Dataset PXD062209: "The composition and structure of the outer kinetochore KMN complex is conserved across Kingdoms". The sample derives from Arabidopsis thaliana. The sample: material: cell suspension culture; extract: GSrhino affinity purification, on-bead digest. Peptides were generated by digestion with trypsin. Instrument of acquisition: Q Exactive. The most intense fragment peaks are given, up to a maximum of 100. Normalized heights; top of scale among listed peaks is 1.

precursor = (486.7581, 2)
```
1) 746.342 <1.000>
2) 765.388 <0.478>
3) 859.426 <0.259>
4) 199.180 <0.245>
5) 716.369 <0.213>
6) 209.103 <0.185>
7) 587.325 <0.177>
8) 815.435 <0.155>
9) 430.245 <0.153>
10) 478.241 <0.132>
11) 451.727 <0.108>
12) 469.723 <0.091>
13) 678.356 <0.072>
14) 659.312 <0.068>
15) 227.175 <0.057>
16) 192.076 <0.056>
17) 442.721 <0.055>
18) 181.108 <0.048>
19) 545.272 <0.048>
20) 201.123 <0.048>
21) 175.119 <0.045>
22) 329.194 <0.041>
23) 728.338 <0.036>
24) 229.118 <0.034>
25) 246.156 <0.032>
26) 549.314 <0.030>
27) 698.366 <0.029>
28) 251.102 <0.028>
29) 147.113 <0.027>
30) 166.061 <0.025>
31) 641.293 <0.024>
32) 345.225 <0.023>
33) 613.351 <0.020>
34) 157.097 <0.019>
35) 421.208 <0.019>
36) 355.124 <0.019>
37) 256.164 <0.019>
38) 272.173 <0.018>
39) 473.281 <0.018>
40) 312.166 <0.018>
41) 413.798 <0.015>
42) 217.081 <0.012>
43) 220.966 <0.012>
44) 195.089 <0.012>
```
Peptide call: ILSNDTGPR
Conf.: 0.99
PTMs: none
Molecular formula: C40H69N13O15
Error: -2.0 ppm
Backbone bonds with an ion: 8 of 8
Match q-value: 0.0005
Measured neutral mass: 971.502 Da
Order not fixed by the main ion series: none
Assignments:
y1 175.119
a2 199.180
internal-LS 201.123
internal-DT 217.081
b2 227.175
y2 272.173
y3-NH3 312.166
y3 329.194
y8-H2O 2+ 421.208
y4 430.245
precursor-NH3 2+ 478.241
y5 545.272
y6-H2O 641.293
y6 659.312
y7-H2O 728.338
y7 746.342
y8 859.426